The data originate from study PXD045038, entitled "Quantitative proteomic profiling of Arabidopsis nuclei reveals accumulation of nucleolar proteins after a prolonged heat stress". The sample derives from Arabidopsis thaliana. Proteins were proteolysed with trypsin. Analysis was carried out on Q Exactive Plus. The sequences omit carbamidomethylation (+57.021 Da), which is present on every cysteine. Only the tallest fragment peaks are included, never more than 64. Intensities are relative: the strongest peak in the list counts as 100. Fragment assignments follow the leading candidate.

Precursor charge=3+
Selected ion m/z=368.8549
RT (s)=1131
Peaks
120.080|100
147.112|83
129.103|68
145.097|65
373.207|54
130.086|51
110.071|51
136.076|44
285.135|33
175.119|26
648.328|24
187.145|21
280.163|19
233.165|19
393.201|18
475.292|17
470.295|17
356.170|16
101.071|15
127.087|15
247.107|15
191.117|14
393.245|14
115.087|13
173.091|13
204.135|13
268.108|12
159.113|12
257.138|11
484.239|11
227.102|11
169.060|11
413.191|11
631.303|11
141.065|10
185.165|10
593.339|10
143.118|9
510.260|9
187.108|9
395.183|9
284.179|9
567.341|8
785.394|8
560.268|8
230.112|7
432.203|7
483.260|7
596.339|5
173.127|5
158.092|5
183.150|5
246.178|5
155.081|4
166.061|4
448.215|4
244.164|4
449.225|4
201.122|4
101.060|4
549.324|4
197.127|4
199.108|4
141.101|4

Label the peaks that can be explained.
147.112 = y1, 373.207 = y3, 187.108 = y3++, 648.328 = y5, 785.394 = y6, 393.201 = y6++, 173.091 = b2, 129.103 = y1-H2O, 130.086 = y1-NH3, 483.260 = y4-H2O, 484.239 = y4-NH3, 631.303 = y5-NH3, 155.081 = b2-H2O, 145.097 = a2, 199.108 = internal PE-CO, 227.102 = internal PE, 257.138 = internal FH-CO, 285.135 = internal FH, 356.170 = internal AFH, 413.191 = internal HFQ, 432.203 = internal FHF, 101.071 = immonium Q, 110.071 = immonium H, 120.080 = immonium F

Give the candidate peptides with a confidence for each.
1. TAFHFQPEK (0.99)

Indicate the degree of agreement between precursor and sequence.
Calc. m/z 368.8539, error +2.6 ppm.

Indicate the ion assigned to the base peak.
m/z 120.080, ion immonium F, the immonium ion of phenylalanine.

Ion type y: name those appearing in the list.
y1, y3, y5 and y6.